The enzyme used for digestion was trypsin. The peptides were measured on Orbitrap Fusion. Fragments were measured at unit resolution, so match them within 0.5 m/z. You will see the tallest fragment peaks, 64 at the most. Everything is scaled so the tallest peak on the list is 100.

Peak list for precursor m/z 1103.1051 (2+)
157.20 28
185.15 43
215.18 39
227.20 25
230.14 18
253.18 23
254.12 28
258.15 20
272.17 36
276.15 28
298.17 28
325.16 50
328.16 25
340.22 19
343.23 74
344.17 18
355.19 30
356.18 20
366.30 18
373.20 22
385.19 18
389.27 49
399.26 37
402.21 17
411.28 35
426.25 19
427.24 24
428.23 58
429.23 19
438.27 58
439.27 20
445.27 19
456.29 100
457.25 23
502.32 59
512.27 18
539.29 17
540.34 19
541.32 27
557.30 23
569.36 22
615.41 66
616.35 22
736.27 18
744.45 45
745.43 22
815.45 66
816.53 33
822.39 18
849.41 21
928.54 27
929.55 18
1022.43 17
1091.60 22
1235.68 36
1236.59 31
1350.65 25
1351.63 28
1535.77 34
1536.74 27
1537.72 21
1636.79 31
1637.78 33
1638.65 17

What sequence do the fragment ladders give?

Given a precursor m/z of 1103.1051 and a charge of 2+, the neutral mass equals 2204.196 Da.

Here is the y series, read from the C-terminus and starting from water plus a proton (19.018):
y2 276.15: +257.13 = a gap consistent with A + W, or C(+57.02) + P, or E + K/Q, or R + T
y3 389.27: +113.12 = L/I
y4 502.32: +113.05 = L/I
y5 615.41: +113.09 = L/I
y6 744.45: +129.04 = E
y7 815.45: +71.00 = A
y8 928.54: +113.09 = L/I
y9 1091.60: +163.06 = Y
y11 1235.68: +144.08 = a gap consistent with G + S
y12 1350.65: +114.97 = D
y14 1535.77: +185.12 = a gap consistent with A + N, or G + K/Q
y15 1636.79: +101.02 = T
The gap from the last y ion to the whole peptide (MH+) is 568.41, which corresponds to an open gap

b series, reading in from the N-terminus, initial value a proton (1.007):
b2 185.15: +184.14 = a gap consistent with A + L/I, or P + S
b3 298.17: +113.02 = L/I
b4 399.26: +101.09 = T
b5 456.29: +57.03 = G
b6 569.36: +113.07 = L/I

Putting the steps together: {184.14}LTGLT{185.12}D{144.08}YLAELLL{257.13}. This is not a full sequence. Mass does not tell L from I, so L stands for either.

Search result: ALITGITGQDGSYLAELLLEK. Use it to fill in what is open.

AL weighs 184.121, for the gap of 184.14.
GQ weighs 185.080, for the gap of 185.12.
GS weighs 144.053, for the gap of 144.08.
EK weighs 257.138, for the gap of 257.13.
The peptide's calculated mass is 2204.194 Da.

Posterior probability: 99%
Assigned peaks:
456.29: b5
615.41: y5
815.45: y7
502.32: y4
438.27: b5-18
389.27: y3
744.45: y6
185.15: b2
399.26: b4
1235.68: y11
1535.77: y14
816.53: y7 iso1
1637.78: y15 iso1
1236.59: y11 iso1
1636.79: y15
157.20: a2
276.15: y2
298.17: b3
541.32: a6
1536.74: y14 iso1
928.54: y8
1350.65: y12
457.25: b5 iso1
616.35: y5 iso1
745.43: y6 iso1
569.36: b6
1091.60: y9
258.15: y2-18
439.27: b5-18 iso1
929.55: y8 iso1